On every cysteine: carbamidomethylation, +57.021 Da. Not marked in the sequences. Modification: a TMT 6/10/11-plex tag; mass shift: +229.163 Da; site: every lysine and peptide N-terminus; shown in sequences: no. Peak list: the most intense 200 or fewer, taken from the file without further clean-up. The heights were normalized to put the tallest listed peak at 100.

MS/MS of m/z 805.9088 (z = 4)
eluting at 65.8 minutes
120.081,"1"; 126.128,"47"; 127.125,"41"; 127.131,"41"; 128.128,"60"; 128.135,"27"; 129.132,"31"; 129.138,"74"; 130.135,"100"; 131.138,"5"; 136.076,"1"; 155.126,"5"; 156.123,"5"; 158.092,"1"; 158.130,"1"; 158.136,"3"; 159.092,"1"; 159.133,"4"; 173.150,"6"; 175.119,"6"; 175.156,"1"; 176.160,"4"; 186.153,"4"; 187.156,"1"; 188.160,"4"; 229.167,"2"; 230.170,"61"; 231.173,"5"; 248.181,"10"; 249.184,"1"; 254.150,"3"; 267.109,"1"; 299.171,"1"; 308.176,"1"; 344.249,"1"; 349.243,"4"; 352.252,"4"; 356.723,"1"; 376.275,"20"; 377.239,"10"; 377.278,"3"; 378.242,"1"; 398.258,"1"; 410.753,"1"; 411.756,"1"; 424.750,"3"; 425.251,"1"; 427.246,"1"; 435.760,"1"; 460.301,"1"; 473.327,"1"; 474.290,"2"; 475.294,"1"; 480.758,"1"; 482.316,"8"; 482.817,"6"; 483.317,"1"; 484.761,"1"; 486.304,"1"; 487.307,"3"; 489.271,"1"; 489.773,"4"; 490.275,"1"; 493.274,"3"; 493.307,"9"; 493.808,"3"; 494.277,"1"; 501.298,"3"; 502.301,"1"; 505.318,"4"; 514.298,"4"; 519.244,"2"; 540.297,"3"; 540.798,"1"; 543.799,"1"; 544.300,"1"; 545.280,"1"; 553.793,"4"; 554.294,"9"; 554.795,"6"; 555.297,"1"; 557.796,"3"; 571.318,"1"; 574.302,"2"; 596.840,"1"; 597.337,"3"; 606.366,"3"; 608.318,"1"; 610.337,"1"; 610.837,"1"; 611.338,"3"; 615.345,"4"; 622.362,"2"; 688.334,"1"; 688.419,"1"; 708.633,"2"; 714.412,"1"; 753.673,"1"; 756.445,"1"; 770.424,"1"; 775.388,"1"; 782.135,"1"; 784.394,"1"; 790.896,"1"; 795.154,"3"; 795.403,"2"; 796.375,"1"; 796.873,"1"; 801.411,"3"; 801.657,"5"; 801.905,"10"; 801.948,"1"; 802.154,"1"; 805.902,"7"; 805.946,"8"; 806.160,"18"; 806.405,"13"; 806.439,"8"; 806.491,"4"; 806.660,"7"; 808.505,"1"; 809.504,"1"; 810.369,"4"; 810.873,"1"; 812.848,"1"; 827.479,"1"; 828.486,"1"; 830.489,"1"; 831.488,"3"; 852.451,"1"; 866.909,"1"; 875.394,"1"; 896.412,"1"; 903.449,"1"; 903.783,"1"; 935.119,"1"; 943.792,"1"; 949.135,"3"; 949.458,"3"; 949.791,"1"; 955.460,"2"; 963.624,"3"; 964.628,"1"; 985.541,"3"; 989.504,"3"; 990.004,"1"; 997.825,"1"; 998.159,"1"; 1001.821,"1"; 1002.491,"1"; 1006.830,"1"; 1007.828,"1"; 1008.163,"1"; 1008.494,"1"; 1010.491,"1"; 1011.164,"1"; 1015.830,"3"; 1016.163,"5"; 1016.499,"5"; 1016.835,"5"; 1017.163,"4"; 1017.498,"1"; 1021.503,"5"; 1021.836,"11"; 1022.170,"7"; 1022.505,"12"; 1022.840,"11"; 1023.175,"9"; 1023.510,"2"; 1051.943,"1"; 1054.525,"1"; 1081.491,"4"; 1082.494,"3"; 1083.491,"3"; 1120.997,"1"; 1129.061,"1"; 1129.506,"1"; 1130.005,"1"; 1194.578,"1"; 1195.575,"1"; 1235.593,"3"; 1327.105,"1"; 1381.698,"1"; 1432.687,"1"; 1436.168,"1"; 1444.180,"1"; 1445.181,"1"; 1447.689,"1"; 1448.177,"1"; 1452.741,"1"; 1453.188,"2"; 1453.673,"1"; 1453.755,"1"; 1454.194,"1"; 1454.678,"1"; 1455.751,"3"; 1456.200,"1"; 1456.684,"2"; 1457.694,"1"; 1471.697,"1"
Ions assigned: 376.275 y1+; 505.318 y2+; 606.366 y3+; 963.624 y4+; 482.316 y4++; 989.504 y13++; 377.239 b1+; 514.298 b2+; 615.345 b3+; 308.176 b3++; 714.412 b4+; 435.760 b5++; 985.541 b6+; 493.274 b6++; 557.796 b7++; 810.369 b11++; 866.909 b12++; 1129.506 b17++; 487.307 y2-H2O+; 597.337 b3-H2O+; 299.171 b3-H2O++; 427.246 b5-NH3++; 484.761 b6-NH3++; 1120.997 b17-NH3++; 349.243 a1+; 486.304 a2+; 801.411 parent-H2O++++; 801.657 parent-NH3++++; 120.081 imm. F; 230.170 whole tag; 126.128 reporter ion; 127.125 reporter ion; 127.131 reporter ion; 128.128 reporter ion; 128.135 reporter ion; 129.132 reporter ion; 129.138 reporter ion; 130.135 reporter ion; 131.138 reporter ion; 231.173 whole tag iso1; 377.278 y1+ iso1; 378.242 b1+ iso1; 482.817 y4++ iso1; 483.317 y4++ iso2; 801.905 parent-NH3++++ iso1; 802.154 parent-NH3++++ iso2; 810.873 b11++ iso1; 964.628 y4+ iso1; 990.004 y13++ iso1; 1130.005 b17++ iso1
Leading candidate: FHTVRDEECSELSMVADKTEK with a sodium ion in place of a proton (+21.982 Da); the site is not settled
Estimated confidence: 90%

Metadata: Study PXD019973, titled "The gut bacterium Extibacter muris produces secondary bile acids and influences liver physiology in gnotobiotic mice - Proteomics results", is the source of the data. In terms of species, the sample is from Mus musculus. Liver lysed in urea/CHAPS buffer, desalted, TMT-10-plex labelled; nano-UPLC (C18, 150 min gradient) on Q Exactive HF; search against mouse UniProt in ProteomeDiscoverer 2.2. The sample: material: liver. Protease used: trypsin. Data were collected on Q Exactive HF.